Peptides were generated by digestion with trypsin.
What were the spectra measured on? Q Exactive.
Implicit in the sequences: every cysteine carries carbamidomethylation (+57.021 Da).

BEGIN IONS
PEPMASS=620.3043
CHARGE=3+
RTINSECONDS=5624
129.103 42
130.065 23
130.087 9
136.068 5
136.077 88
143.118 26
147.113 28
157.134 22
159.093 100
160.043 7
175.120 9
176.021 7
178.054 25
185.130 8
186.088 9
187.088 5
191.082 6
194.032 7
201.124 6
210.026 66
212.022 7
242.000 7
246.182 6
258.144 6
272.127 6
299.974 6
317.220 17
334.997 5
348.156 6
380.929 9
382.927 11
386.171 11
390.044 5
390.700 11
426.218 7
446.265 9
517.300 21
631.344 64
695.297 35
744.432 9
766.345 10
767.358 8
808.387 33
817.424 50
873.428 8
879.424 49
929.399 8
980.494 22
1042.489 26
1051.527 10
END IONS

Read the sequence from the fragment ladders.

Precursor: m/z 620.3043; charge: 3+; neutral mass: 1857.891 Da.

Reading from the C-terminal end, the y series starts at water plus a proton (19.018):
y1 147.113: +128.095 = K
y2 246.182: +99.069 = V
y3 317.220: +71.038 = A
y4 446.265: +129.045 = E
y5 517.300: +71.035 = A
y6 631.344: +114.044 = N
y7 817.424: +186.080 = W
y8 980.494: +163.070 = Y
y9 1051.527: +71.033 = A
Last y ion to MH+: 807.37 = an unassigned stretch

In the b series, reading runs from the N-terminus and begins at a proton (1.007):
b2 185.130: +184.123 = a gap consistent with A + L/I
b? 695.297: +510.167 = an unassigned stretch
b? 808.387: +113.090 = L/I
b? 879.424: +71.037 = A
b? 1042.489: +163.065 = Y

From these steps alone: <184.123><510.167>LAYWNAEAVK. Each L may be isoleucine.

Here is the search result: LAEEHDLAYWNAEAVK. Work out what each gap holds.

Gap 184.123 -> LA (184.121)
Gap 510.167 -> EEHD (510.171)
Total: 1857.890 Da calculated, 1857.891 Da from the precursor.

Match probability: 99%
Peak annotations:
147.113  y1
246.182  y2
317.220  y3
446.265  y4
517.300  y5
631.344  y6
817.424  y7
980.494  y8
1051.527  y9
185.130  b2
695.297  b6
348.156  b6^2
808.387  b7
879.424  b8
1042.489  b9
129.103  y1-H2O
130.087  y1-NH3
157.134  a2
186.088  int(NA)
272.127  int(AEA)
386.171  int(NAEA)
136.077  Y immonium
159.093  W immonium